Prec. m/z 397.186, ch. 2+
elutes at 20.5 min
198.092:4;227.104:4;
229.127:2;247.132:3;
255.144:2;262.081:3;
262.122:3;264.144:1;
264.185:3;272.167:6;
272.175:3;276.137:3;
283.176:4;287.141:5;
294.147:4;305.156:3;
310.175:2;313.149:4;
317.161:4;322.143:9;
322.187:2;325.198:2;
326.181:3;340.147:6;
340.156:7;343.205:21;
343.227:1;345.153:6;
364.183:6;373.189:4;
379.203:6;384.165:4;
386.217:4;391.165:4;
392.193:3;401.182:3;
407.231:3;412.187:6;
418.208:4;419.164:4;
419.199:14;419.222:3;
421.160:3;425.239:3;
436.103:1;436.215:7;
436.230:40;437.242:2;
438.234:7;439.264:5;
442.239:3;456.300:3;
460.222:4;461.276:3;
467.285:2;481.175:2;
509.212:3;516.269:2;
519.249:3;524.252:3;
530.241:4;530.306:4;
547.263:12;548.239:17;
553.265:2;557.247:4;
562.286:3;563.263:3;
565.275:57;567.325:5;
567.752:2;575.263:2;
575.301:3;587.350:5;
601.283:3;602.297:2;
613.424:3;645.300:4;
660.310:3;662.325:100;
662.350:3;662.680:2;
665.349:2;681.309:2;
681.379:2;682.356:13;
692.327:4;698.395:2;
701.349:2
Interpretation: MPEGGFR (99%)
Molecular formula: C34H52N10O10S; Organism: Caulobacter vibrioides; Precursor neutral mass: 792.357 Da; Residues the ladder does not order: F6-R7
Matched peaks: 662.325: y6, 565.275: y5, 436.230: y4, 419.199: y4-NH3, 547.263: y5-H2O, 227.104: int(PE), 645.300: y6-NH3, 322.187: y2

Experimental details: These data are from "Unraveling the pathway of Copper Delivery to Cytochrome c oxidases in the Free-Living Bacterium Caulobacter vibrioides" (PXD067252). The sample is from Caulobacter vibrioides NA1000. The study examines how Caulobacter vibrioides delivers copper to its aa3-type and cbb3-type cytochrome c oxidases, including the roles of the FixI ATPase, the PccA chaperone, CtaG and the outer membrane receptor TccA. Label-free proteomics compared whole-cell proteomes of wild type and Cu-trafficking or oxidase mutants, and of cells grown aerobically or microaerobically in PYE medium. Sample details: strain: NA1000; material: whole cells. Proteins were cut into peptides with trypsin. The instrument in this experiment was timsTOF Pro.